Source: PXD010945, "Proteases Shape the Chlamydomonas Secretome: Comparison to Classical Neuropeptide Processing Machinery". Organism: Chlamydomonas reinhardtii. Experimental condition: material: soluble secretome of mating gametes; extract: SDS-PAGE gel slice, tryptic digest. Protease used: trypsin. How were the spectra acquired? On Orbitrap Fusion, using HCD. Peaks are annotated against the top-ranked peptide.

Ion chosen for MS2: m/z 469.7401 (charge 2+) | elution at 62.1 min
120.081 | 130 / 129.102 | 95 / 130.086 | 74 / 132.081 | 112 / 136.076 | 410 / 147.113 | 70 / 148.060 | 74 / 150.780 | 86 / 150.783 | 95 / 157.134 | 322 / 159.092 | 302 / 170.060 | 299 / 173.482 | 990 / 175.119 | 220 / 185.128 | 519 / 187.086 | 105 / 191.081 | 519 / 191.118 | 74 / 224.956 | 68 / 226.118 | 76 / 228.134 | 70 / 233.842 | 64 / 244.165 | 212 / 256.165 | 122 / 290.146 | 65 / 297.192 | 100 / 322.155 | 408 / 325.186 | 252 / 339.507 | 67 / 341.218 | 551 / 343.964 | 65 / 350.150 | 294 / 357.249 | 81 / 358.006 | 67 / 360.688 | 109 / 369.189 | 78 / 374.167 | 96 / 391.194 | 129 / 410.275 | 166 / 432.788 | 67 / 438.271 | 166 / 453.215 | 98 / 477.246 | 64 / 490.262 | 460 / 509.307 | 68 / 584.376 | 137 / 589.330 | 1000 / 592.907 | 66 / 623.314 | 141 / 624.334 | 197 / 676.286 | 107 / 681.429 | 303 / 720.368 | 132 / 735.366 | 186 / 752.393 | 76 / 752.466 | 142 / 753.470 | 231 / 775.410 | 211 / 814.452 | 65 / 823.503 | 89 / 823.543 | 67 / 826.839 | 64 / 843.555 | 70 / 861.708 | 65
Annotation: 589.330 is y5; 490.262 is y4; 136.076 is immonium Y; 322.155 is a2; 159.092 is immonium W; 350.150 is b2; 175.119 is y1; 775.410 is y6; 391.194 is y3; 374.167 is y3-NH3; 290.146 is y2
Suggested sequence: YWVVTDR
Probability correct: 0.99
Close rivals: none
Chemical formula: C44H63N11O12; Matched intensity: 30%; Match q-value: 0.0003; Protein match: 1-(5-phosphoribosyl)-5-[(5-phosphoribosylamino)methylideneamino] imidazole-4-carboxamide isomerase HISN3, chloroplastic (CHLRE_12g495300v5, A8JDM6); Protein's organism: Chlamydomonas reinhardtii; Precursor neutral mass: 937.466 Da
Likely also present: LAAPGAVLPK, charge 2, m/z 468.80; its peaks: 147.113 is y1; 185.128 is b2; 244.165 is y2; 256.165 is b3; 357.249 is y3; 584.376 is y6; 681.429 is y7; 752.466 is y8; 823.503 is y9